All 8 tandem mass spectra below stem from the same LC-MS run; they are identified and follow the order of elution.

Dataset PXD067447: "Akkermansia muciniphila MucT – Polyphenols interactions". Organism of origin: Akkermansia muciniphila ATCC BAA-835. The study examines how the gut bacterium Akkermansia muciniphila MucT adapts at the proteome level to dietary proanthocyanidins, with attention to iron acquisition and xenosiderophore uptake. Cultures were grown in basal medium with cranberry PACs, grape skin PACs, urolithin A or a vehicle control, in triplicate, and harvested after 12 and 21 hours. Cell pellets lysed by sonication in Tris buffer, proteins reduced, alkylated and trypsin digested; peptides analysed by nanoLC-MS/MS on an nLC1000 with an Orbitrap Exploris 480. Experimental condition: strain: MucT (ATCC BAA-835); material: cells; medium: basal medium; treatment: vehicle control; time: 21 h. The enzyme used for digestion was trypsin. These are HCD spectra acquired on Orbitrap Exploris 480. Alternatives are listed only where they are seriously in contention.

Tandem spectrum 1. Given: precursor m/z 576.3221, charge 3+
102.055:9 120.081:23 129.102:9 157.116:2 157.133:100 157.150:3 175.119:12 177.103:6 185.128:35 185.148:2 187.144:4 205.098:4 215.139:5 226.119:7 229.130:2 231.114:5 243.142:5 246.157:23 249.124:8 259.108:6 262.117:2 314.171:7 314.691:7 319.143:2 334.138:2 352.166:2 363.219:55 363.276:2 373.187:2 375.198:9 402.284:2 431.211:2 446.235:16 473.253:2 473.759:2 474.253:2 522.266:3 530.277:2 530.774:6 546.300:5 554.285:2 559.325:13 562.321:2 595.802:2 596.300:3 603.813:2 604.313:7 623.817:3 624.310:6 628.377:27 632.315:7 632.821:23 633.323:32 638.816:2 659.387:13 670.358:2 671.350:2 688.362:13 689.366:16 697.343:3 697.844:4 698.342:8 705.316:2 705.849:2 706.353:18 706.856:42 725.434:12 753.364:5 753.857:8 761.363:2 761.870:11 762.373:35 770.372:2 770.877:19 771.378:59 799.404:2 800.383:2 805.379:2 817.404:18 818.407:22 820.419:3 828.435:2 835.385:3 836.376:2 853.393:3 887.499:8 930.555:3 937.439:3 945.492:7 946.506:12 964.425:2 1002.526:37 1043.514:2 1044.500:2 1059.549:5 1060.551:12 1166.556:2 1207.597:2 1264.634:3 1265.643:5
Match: FRLELLDDPPEKVR
Estimated probability: 99%
Other candidates: none close
Precursor error: +1.8 ppm | Cleavages seen: 7 of 13 | Organism: Akkermansia muciniphila | Order not fixed by the main ion series: F1-E4, L6-D7, P10-E11, K12-V13
Fragment annotation: 175.119 (y1) | 402.284 (y3) | 628.377 (y5) | 314.691 (y5^2) | 725.434 (y6) | 363.219 (y6^2) | 546.300 (b4) | 659.387 (b5) | 887.499 (b7) | 1002.526 (b8) | 102.055 (imm. E) | 120.081 (imm. F)
Apparently also in the isolation window: AIEFGFNKEELAEAR (3+, m/z 575.29): 185.128 (b2) | 246.157 (y2) | 314.171 (b3) | 375.198 (y3) | 446.235 (y4) | 688.362 (y6) | 817.404 (y7) | 1059.549 (y9)

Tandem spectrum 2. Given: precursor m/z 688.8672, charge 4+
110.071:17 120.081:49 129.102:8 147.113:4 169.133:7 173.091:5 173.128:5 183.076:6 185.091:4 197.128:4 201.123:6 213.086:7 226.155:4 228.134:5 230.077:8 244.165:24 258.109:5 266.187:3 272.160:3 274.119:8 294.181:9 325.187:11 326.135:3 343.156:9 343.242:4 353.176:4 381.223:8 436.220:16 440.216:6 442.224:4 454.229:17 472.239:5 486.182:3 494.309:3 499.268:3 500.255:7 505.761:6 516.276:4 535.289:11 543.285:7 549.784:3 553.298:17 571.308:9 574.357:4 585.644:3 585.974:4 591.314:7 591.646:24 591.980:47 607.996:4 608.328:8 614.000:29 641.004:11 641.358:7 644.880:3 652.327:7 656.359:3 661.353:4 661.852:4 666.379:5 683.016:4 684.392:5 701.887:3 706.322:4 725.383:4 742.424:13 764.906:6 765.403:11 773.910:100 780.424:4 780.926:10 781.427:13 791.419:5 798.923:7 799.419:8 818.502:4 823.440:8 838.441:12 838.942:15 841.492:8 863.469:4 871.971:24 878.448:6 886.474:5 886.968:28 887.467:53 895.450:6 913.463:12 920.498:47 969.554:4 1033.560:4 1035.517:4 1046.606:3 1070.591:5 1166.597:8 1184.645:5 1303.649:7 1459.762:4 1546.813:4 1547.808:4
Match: EAGLTVLNDPPVPGAHNTQVTFLHPK
Estimated probability: 99%
Other candidates: none close
Precursor error: +1.9 ppm | Cleavages seen: 19 of 25 | Organism: Akkermansia muciniphila | Order not fixed by the main ion series: E1-G3, L4-T5, N8-D9, G14-A15, T21-F22
Fragment annotation: 147.113 (y1) | 244.165 (y2) | 381.223 (y3) | 494.309 (y4) | 742.424 (y6) | 841.492 (y7) | 969.554 (y8) | 1070.591 (y9) | 1184.645 (y10) | 661.353 (y11^2) | 725.383 (y13^2) | 1546.813 (y14) | 773.910 (y14^2) | 516.276 (y14^3) | 823.440 (y15^2) | 871.971 (y16^2) | 920.498 (y17^2) | 614.000 (y17^3) | 258.109 (b3) | 472.239 (b5) | 571.308 (b6) | 684.392 (b7) | 913.463 (b9) | 129.102 (y1-H2O) | 226.155 (y2-H2O) | 764.906 (y14-H2O^2) | 765.403 (y14-NH3^2) | 183.076 (b2-H2O) | 454.229 (b5-H2O) | 553.298 (b6-H2O) | 666.379 (b7-H2O) | 780.424 (b8-H2O) | 895.450 (b9-H2O) | 173.091 (a2) | 169.133 (internal-PV-CO) | 173.128 (internal-TV-CO) | 185.091 (internal-DP-CO) | 197.128 (internal-PV) | 201.123 (internal-TV) | 213.086 (internal-DP) | 228.134 (internal-LN) | 230.077 (internal-ND) | 272.160 (internal-GLT) | 294.181 (internal-PPV) | 325.187 (internal-VPGA) | 440.216 (internal-LNDP) | 499.268 (internal-TFLH) | 110.071 (imm. H) | 120.081 (imm. F) | 661.852 (y11^2 iso1) | 1547.808 (y14 iso1)

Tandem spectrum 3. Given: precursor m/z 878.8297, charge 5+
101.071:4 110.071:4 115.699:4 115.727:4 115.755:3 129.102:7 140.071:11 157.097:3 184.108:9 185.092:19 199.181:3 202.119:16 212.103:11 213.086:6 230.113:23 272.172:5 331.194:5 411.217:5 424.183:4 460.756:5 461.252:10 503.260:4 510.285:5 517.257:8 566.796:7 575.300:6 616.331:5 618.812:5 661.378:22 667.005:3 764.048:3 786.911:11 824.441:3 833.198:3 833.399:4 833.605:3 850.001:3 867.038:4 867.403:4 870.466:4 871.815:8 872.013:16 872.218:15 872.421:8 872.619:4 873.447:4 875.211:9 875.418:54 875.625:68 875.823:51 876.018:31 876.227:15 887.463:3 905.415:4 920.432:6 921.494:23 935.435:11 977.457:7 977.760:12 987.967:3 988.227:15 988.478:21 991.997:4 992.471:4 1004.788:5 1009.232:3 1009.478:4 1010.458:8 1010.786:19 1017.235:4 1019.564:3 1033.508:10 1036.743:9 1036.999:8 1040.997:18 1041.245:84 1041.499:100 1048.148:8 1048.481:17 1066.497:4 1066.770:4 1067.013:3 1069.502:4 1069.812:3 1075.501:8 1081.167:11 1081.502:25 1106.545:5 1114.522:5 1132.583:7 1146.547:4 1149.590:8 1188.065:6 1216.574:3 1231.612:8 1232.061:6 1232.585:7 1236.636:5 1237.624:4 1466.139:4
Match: QTPDQRPNIVVIVTDDHSYQTLGTCEKDSPMPYPNFRK
Estimated probability: 90%
Other candidates: none close
Precursor error: -0.8 ppm | Cleavages seen: 14 of 37 | Organism: Akkermansia muciniphila | Order not fixed by the main ion series: Q1-T2, P3-V10, T14-D15, D16-S18, Q20-L22, G23-D28, P30-M31, P34-K38
Fragment annotation: 661.378 (y5) | 331.194 (y5^2) | 824.441 (y6) | 921.494 (y7) | 461.252 (y7^2) | 1236.636 (y10) | 618.812 (y10^2) | 935.435 (y16^2) | 1106.545 (y19^2) | 1188.065 (y20^2) | 905.415 (y23^3) | 977.457 (y25^3) | 1010.458 (y26^3) | 1048.148 (y27^3) | 230.113 (b2) | 1149.590 (b10) | 575.300 (b10^2) | 1081.167 (b29^3) | 129.102 (y1-H2O) | 212.103 (b2-H2O) | 213.086 (b2-NH3) | 424.183 (b4-H2O) | 920.432 (b8-NH3) | 1033.508 (b9-NH3) | 517.257 (b9-NH3^2) | 1132.583 (b10-NH3) | 566.796 (b10-NH3^2) | 616.331 (b11-NH3^2) | 887.463 (b16-H2O^2) | 101.071 (a1) | 202.119 (a2) | 875.418 (prec-NH3^5) | 110.071 (imm. H) | 875.625 (prec-NH3^5 iso1) | 875.823 (prec-NH3^5 iso2) | 876.018 (prec-NH3^5 iso3) | 1010.786 (y26^3 iso1) | 1048.481 (y27^3 iso1) | 1081.502 (b29^3 iso1)

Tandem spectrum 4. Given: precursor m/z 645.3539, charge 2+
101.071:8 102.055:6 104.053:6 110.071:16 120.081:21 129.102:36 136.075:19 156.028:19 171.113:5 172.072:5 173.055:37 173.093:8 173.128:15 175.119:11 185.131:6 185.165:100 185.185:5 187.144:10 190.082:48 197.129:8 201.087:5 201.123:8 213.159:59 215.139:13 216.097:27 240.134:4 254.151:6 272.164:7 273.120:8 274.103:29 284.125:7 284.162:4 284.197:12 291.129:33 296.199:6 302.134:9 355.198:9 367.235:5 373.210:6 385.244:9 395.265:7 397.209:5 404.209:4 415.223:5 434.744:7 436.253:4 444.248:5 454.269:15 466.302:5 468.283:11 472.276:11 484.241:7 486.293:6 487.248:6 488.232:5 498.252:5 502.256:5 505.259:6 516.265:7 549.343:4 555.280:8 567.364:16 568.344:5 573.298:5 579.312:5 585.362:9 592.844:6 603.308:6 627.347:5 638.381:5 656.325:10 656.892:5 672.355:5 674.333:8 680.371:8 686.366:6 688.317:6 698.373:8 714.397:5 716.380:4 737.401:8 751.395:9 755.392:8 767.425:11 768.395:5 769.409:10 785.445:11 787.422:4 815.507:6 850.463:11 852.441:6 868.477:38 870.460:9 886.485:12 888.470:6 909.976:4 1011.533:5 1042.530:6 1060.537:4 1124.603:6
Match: LVATSIAETLTNG
Estimated probability: 99%
Other candidates: none close
Precursor error: +4.5 ppm | Cleavages seen: 9 of 12 | Organism: Akkermansia muciniphila | Order not fixed by the main ion series: L1-V2, A7-E8, N12-G13
Fragment annotation: 190.082 (y2) | 291.129 (y3) | 404.209 (y4) | 505.259 (y5) | 213.159 (b2) | 284.197 (b3) | 385.244 (b4) | 472.276 (b5) | 585.362 (b6) | 785.445 (b8) | 886.485 (b9) | 172.072 (y2-H2O) | 173.055 (y2-NH3) | 273.120 (y3-H2O) | 274.103 (y3-NH3) | 487.248 (y5-H2O) | 488.232 (y5-NH3) | 688.317 (y7-NH3) | 367.235 (b4-H2O) | 454.269 (b5-H2O) | 638.381 (b7-H2O) | 767.425 (b8-H2O) | 868.477 (b9-H2O) | 185.165 (a2) | 171.113 (internal-VA) | 173.093 (internal-AT) | 173.128 (internal-SI-CO) | 187.144 (internal-TL-CO) | 197.129 (internal-TL-H2O) | 201.087 (internal-AE) | 201.123 (internal-SI) | 215.139 (internal-TL) | 216.097 (internal-TN) | 284.125 (internal-AET-H2O) | 302.134 (internal-AET) | 373.210 (internal-ATSI) | 102.055 (imm. E)

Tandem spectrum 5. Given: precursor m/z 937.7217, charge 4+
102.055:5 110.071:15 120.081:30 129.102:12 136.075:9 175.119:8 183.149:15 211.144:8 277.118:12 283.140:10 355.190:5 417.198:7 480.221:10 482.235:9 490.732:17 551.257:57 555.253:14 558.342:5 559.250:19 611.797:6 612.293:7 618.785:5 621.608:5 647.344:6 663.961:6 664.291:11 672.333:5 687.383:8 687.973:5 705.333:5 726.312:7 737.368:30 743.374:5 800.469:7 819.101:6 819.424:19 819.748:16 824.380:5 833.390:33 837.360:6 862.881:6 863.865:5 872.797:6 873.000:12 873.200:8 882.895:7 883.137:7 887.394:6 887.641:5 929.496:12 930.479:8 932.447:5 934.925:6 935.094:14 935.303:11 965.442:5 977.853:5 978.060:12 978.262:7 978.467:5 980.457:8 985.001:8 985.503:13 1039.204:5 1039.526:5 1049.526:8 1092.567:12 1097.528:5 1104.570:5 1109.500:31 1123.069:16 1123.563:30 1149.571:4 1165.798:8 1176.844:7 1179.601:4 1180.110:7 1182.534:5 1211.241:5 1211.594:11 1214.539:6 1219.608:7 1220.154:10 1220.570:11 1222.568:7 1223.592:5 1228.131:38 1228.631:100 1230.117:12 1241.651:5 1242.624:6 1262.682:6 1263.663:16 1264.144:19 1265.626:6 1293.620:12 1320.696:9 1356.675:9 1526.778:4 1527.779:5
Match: HNEVAPGQFEIAPIFESQNLAVDHNMLVMEVLR
Estimated probability: 99%
Other candidates: none close
Precursor error: +0.7 ppm | Cleavages seen: 16 of 32 | Organism: Akkermansia muciniphila | Order not fixed by the main ion series: H1-V4, P6-G7, S17-L20, A21-V22, H24-L32
Fragment annotation: 175.119 (y1) | 1241.651 (y10) | 1356.675 (y11) | 1526.778 (y13) | 985.001 (y17^2) | 1049.526 (y18^2) | 1123.069 (y19^2) | 1179.601 (y20^2) | 1228.131 (y21^2) | 480.221 (b4) | 551.257 (b5) | 705.333 (b7) | 833.390 (b8) | 417.198 (b8^2) | 980.457 (b9) | 490.732 (b9^2) | 1109.500 (b10) | 555.253 (b10^2) | 611.797 (b11^2) | 1293.620 (b12) | 1219.608 (y21-NH3^2) | 743.374 (b14-H2O^2) | 1265.626 (a12) | 283.140 (internal-PGQ) | 559.250 (internal-PGQFE) | 672.333 (internal-PGQFEI) | 102.055 (imm. E) | 110.071 (imm. H) | 120.081 (imm. F) | 985.503 (y17^2 iso1) | 1123.563 (y19^2 iso1) | 1180.110 (y20^2 iso1) | 1228.631 (y21^2 iso1) | 1527.779 (y13 iso1)

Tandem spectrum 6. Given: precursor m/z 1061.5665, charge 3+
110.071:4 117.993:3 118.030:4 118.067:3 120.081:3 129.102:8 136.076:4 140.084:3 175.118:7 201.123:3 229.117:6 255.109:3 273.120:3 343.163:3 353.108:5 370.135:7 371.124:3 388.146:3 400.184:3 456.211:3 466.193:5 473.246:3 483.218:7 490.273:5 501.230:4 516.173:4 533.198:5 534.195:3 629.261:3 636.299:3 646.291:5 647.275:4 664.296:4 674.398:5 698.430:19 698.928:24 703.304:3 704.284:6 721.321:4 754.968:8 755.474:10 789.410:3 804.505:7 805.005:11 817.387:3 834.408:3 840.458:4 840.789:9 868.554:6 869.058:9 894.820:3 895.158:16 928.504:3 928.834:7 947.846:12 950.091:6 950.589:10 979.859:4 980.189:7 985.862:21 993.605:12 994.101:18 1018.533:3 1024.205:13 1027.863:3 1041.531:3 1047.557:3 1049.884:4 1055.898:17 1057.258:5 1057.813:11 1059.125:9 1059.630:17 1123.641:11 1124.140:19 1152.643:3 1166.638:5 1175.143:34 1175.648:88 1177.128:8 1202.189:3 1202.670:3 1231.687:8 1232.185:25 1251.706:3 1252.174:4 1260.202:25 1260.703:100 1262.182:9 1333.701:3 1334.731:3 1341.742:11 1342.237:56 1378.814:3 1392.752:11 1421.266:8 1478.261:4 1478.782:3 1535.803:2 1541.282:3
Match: IDNGTYGICEMSYKVIPILRLEAIPFAR
Estimated probability: 99%
Other candidates: none close
Precursor error: +3.4 ppm | Cleavages seen: 18 of 27 | Organism: Akkermansia muciniphila | Order not fixed by the main ion series: I1-D2, P17-E22, A23-I24, P25-A27
Fragment annotation: 175.118 (y1) | 490.273 (y4) | 674.398 (y6) | 698.430 (y12^2) | 754.968 (y13^2) | 804.505 (y14^2) | 868.554 (y15^2) | 950.091 (y16^2) | 993.605 (y17^2) | 1059.125 (y18^2) | 1123.641 (y19^2) | 1175.143 (y20^2) | 1231.687 (y21^2) | 1260.202 (y22^2) | 1341.742 (y23^2) | 229.117 (b2) | 343.163 (b3) | 400.184 (b4) | 501.230 (b5) | 664.296 (b6) | 721.321 (b7) | 834.408 (b8) | 473.246 (y4-NH3) | 1378.814 (y12-NH3) | 1166.638 (y20-NH3^2) | 1251.706 (y22-NH3^2) | 483.218 (b5-H2O) | 646.291 (b6-H2O) | 647.275 (b6-NH3) | 703.304 (b7-H2O) | 704.284 (b7-NH3) | 817.387 (b8-NH3) | 201.123 (a2) | 636.299 (a6) | 1055.898 (prec-NH3^3) | 255.109 (internal-NGT-H2O) | 273.120 (internal-NGT) | 388.146 (internal-DNGT) | 120.081 (imm. F) | 136.076 (imm. Y) | 698.928 (y12^2 iso1) | 755.474 (y13^2 iso1) | 805.005 (y14^2 iso1) | 869.058 (y15^2 iso1) | 950.589 (y16^2 iso1) | 994.101 (y17^2 iso1) | 1059.630 (y18^2 iso1) | 1124.140 (y19^2 iso1) | 1175.648 (y20^2 iso1)

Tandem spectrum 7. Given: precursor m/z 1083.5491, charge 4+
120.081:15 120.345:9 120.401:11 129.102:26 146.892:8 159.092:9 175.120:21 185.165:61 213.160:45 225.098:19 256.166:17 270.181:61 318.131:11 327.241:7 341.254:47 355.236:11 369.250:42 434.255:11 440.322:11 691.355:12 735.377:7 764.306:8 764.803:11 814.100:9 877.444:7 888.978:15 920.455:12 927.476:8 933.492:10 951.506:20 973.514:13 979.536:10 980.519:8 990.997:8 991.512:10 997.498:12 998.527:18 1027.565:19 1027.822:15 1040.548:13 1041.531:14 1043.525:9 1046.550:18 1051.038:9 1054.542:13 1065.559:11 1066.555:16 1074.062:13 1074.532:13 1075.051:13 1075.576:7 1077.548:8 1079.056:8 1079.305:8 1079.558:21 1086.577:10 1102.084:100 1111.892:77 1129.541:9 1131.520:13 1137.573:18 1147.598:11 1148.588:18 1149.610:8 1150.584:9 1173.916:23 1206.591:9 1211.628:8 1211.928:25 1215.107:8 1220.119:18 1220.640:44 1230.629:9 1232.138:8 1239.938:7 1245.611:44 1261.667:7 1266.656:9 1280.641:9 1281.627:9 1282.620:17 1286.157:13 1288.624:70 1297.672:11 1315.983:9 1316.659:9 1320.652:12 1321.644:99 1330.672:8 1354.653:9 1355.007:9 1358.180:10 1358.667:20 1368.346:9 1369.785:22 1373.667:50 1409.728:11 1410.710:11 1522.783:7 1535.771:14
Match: IVGVVETNWPDEARSFAAADPLTDKIGQNVADFLAADMKR
Estimated probability: 99%
Other candidates: none close
Precursor error: -0.4 ppm | Cleavages seen: 18 of 39 | Organism: Akkermansia muciniphila | Order not fixed by the main ion series: I1-V2, P10-A13, R14-A17, A18-D20, P21-D24, K25-I26, G27-V30, A31-D32, F33-L34, A35-D37, M38-K39
Fragment annotation: 175.120 (y1) | 434.255 (y3) | 691.355 (y6) | 951.506 (y8) | 1137.573 (y10) | 1535.771 (y14) | 888.978 (y16^2) | 1102.084 (y20^2) | 1230.629 (y23^2) | 1111.892 (y31^3) | 1173.916 (y32^3) | 1211.928 (y33^3) | 1245.611 (y34^3) | 1288.624 (y35^3) | 1321.644 (y36^3) | 1354.653 (y37^3) | 1373.667 (y38^3) | 213.160 (b2) | 270.181 (b3) | 369.250 (b4) | 998.527 (b9) | 1410.710 (b13) | 1065.559 (b30^3) | 933.492 (y8-H2O) | 1150.584 (y21-H2O^2) | 1330.672 (y25-H2O^2) | 980.519 (b9-H2O) | 927.476 (b17-H2O^2) | 185.165 (a2) | 341.254 (a4) | 1079.056 (prec-H2O^4) | 1079.305 (prec-NH3^4) | 256.166 (internal-VGV) | 355.236 (internal-VGVV) | 120.081 (imm. F) | 159.092 (imm. W) | 1079.558 (prec-NH3^4 iso1)

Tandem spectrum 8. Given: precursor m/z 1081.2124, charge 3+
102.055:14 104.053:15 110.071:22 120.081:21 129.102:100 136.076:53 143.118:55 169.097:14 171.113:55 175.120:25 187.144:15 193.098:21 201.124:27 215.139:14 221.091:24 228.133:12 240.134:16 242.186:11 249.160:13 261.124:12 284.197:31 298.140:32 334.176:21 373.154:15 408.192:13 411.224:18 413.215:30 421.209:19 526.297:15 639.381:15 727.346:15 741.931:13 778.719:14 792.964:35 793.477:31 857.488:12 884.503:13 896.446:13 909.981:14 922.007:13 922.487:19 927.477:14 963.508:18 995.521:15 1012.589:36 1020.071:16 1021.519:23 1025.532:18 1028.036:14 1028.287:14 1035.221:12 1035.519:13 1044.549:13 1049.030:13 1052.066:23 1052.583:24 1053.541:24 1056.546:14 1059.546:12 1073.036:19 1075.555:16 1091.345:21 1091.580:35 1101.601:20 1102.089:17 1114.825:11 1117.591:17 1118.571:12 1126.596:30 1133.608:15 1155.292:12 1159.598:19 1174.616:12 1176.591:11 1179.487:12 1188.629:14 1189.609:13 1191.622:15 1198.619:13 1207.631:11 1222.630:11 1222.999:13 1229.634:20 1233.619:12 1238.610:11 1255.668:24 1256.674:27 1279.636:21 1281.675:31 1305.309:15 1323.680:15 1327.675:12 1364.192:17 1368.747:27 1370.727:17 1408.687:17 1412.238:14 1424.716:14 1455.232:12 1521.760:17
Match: GYLSPYFVTNAETMEAVLENPYILIHEK
Estimated probability: 90%
Other candidates: none close
Precursor error: +3.1 ppm | Cleavages seen: 11 of 27 | Organism: Akkermansia muciniphila | Order not fixed by the main ion series: G1-Y2, P5-F7, T9-V17, E19-N20, P21-I23, H26-K28
Fragment annotation: 413.215 (y3) | 526.297 (y4) | 639.381 (y5) | 1012.589 (y8) | 1255.668 (y10) | 1368.747 (y11) | 1207.631 (y21^2) | 221.091 (b2) | 334.176 (b3) | 421.209 (b4) | 927.477 (b8) | 129.102 (y1-H2O) | 1198.619 (y21-H2O^2) | 193.098 (a2) | 102.055 (imm. E) | 104.053 (imm. M) | 110.071 (imm. H) | 120.081 (imm. F) | 136.076 (imm. Y) | 1256.674 (y10 iso1)